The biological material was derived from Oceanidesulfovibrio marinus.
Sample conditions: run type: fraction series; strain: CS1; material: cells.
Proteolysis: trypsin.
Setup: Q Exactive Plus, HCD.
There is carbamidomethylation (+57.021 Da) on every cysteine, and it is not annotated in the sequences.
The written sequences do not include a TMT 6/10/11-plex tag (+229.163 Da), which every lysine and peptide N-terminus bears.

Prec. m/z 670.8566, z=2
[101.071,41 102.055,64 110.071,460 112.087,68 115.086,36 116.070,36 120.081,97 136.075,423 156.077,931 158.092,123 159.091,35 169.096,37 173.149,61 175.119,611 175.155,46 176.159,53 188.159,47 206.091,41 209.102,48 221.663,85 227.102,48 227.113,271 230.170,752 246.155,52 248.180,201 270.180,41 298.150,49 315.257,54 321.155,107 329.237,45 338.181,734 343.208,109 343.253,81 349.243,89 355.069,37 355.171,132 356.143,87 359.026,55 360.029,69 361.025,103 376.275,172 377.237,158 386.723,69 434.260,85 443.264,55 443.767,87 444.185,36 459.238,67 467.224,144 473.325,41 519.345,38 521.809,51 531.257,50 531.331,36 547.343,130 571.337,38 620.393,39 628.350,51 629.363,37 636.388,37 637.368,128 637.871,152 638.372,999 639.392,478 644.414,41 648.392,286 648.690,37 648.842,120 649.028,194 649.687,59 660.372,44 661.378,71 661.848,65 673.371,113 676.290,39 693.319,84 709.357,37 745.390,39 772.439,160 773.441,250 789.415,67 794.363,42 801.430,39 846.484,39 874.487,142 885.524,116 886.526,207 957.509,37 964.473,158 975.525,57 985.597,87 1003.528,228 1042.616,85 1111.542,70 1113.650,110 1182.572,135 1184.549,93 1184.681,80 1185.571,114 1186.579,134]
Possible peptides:
1. FGLTPEEYR (secure, 99%)
Mods: only the fixed ones; Molecular formula: C59[13C]4H94N13[15N]O18; Matched intensity: 36%; Backbone bonds with an ion: 7 of 8; Protein match: Transcriptional regulator (DQK91_08615, A0A6P1ZHX4); Residues: 89-97; Organism: Oceanidesulfovibrio marinus; Neutral mass: 1339.699 Da
Fragment assignments:
  230.170 intact tag
  338.181 y2
  175.119 y1
  136.075 imm(Y)
  648.392 b4
  1003.528 b7
  377.237 b1
  964.473 y8
  467.224 y3
  874.487 b6
  547.343 b3
  158.092 y1-NH3
  321.155 y2-NH3
  120.081 imm(F)
  349.243 a1
  356.143 internal-PEE
  434.260 b2
  693.319 y5
  112.087 imm(R-NH3)
  661.848 precursor-H2O++
  102.055 imm(E)
  794.363 y6
  620.393 a4
  676.290 y5-NH3
  519.345 a3